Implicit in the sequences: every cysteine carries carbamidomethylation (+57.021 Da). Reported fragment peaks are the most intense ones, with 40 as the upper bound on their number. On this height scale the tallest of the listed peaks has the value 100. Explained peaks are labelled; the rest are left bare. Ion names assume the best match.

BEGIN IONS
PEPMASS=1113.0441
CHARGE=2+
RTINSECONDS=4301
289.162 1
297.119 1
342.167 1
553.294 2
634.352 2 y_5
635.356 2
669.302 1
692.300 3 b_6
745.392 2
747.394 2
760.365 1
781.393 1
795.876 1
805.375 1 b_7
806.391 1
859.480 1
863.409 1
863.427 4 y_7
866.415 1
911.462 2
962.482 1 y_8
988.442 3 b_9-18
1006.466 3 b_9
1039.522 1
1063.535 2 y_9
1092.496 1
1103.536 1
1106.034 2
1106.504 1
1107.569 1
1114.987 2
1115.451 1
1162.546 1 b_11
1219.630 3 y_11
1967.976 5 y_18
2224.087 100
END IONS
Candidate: WAFTGEISNGVTVNDPQYVK
Assignment confidence: probable
Mods: none
Theoretical neutral mass: 2224.0800 Da
Matched intensity: 17%
Bonds covered: 8 of 19
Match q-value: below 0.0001
From protein: Phosphate-selective porin O and P (SAMN05444388_11164, A0A1M7EWZ4)
Location: 278-297
Species: Flavobacterium johnsoniae
Neutral mass: 2224.074 Da
Order taken from the database: W1-A2, F3-E6, S8-N9, G10-V11, N14-D15, P16-K20

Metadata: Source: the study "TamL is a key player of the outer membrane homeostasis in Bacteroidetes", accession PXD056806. Organism: Flavobacterium johnsoniae. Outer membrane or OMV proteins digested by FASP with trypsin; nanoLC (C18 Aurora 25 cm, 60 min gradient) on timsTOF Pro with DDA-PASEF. Sample conditions: medium: CYE medium. Proteolytic enzyme: trypsin. Run on timsTOF Pro.